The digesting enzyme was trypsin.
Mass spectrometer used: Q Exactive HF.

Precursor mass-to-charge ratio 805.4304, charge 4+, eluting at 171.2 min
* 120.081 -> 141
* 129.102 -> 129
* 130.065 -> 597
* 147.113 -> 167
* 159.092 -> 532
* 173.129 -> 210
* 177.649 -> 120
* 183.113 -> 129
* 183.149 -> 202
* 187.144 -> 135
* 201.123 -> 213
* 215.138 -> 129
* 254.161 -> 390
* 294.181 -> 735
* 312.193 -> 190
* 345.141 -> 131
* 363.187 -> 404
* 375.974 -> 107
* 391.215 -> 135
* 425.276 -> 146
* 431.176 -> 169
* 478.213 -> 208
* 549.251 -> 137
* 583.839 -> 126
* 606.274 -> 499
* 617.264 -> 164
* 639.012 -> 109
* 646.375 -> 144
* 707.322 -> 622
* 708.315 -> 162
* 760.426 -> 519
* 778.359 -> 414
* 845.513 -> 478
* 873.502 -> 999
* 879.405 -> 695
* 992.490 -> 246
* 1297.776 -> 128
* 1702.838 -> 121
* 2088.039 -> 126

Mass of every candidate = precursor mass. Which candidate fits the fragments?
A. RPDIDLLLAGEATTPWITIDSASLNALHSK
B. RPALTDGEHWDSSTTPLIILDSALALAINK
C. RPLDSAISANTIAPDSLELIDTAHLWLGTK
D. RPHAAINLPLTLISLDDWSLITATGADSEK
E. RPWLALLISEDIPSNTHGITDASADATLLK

RPHAAINLPLTLISLDDWSLITATGADSEK, listed as D.

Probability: 99%
Marked peaks:
129.102	y1-H2O
147.113	y1
159.092	imm W
173.129	IS-CO internal
183.113	IS-H2O internal
187.144	LT-CO internal
201.123	IS internal
215.138	LT internal
254.161	b2
294.181	PLT-H2O internal
312.193	PLT internal
345.141	TGAD internal
363.187	y3
391.215	b3
425.276	LPLT internal
431.176	SLDD internal
478.213	y4
549.251	y5
583.839	b11-H2O++
606.274	y6
646.375	b6
707.322	y7
760.426	b7
778.359	y8
845.513	a8
873.502	b8
879.405	y9
992.490	y10
1297.776	b12